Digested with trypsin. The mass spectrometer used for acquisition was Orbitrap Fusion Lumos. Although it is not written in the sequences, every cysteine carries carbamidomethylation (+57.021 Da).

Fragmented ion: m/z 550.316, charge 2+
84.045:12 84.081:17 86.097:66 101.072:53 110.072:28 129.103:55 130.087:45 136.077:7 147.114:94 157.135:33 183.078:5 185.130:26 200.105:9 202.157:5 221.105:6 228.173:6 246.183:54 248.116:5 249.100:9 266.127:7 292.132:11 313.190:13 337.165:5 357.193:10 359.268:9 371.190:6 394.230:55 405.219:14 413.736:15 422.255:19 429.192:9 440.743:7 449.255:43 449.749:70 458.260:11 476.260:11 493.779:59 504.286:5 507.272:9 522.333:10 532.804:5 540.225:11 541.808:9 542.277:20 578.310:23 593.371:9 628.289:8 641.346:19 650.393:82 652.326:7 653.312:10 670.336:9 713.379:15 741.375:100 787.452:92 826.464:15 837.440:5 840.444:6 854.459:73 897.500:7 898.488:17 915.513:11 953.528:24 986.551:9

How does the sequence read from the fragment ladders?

The precursor ion at m/z 550.316 carries charge 2+, so its neutral mass is 1098.617 Da.

Start at 19.018 (water plus a proton) and follow the y series from the C-terminus:
y1 147.114: +128.096 = K
y2 246.183: +99.069 = V
y3 359.268: +113.085 = L/I
y4 522.333: +163.065 = Y
y5 593.371: +71.038 = A
y6 650.393: +57.022 = G
y7 787.452: +137.059 = H
y8 915.513: +128.061 = Q
y9 986.551: +71.038 = A
From the final y ion to the full peptide (MH+): 113.07 = L/I

b ions: N-terminus first, starting mass one proton (1.007):
b2 185.130: +184.123 = tentatively A + L/I, order unknown
b3 313.190: +128.060 = Q
b5 507.272: +194.082 = tentatively G + H, order unknown
b6 578.310: +71.038 = A
b7 741.375: +163.065 = Y
b8 854.459: +113.084 = L/I
b9 953.528: +99.069 = V
Remaining mass between the last b ion and MH+ - H2O: 128.09 = K

The peptide comes out as LAQHGAYIVK, calculated mass 1098.619 Da. The ladders do not distinguish L from I.

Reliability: secure, 99%
Annotation:
Q-NH3 immonium 84.05
K-NH3 immonium 84.08
L/I immonium 86.10
Q immonium 101.07
H immonium 110.07
y1-H2O+ 129.10
y1-NH3+ 130.09
Y immonium 136.08
y1+ 147.11
a2+ 157.14
b2+ 185.13
internal AQ 200.11
y2-H2O+ 228.17
y2+ 246.18
internal QH 266.13
internal GAY 292.13
b3+ 313.19
internal AQH 337.17
y3+ 359.27
b7++ 371.19
y7++ 394.23
internal GAYI 405.22
internal HGAY 429.19
y8-NH3++ 449.75
y8++ 458.26
y9++ 493.78
b5+ 507.27
y4+ 522.33
parent-NH3++ 541.81
b6+ 578.31
y5+ 593.37
y6+ 650.39
a7+ 713.38
b7+ 741.38
y7+ 787.45
a8+ 826.46
b8-NH3+ 837.44
b8+ 854.46
y8-NH3+ 898.49
y8+ 915.51
b9+ 953.53
y9+ 986.55